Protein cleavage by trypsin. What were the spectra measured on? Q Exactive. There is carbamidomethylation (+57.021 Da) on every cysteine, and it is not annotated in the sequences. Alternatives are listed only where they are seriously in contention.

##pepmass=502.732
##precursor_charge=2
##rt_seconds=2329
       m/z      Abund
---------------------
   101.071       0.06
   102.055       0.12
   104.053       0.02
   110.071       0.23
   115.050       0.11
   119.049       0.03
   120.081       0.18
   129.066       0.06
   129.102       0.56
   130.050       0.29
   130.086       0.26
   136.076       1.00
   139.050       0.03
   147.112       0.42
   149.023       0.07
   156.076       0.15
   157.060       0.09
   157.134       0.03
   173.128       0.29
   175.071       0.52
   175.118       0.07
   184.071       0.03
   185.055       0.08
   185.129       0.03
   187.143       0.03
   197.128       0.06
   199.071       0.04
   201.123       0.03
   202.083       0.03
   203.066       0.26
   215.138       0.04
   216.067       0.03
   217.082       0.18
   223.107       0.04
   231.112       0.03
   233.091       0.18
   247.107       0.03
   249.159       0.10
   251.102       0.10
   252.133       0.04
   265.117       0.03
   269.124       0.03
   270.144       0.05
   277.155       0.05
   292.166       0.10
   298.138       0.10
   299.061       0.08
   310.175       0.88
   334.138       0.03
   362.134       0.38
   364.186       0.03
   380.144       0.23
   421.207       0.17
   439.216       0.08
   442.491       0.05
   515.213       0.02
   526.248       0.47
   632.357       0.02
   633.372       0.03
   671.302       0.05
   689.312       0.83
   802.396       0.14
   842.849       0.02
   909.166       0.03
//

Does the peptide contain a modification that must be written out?
No, none.

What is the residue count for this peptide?
A total of 8 residues.

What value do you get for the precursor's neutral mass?
Evaluating 2 × (m/z − 1.00728) gives 1003.449 Da.

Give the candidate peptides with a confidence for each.
DSIYSEYK (confidence 99%)

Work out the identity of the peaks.
Imm-E (102.055), y1-H2O (129.102), y1-NH3 (130.086), Imm-Y (136.076), y1 (147.112), internal SI-CO (173.128), a2 (175.071), b2-H2O (185.055), internal SE-H2O (199.071), internal SI (201.123), b2 (203.066), internal SE (217.082), internal YS-CO (223.107), internal YS-H2O (233.091), internal IY-CO (249.159), internal YS (251.102), internal IY (277.155), y2-H2O (292.166), b3-H2O (298.138), y2 (310.175), internal YSE-H2O (362.134), internal SIY (364.186), internal YSE (380.144), y3-H2O (421.207), y3 (439.216), y4 (526.248), y5-H2O (671.302), y5 (689.312), y6 (802.396)

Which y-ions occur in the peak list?
y1, y2, y3, y4, y5 and y6.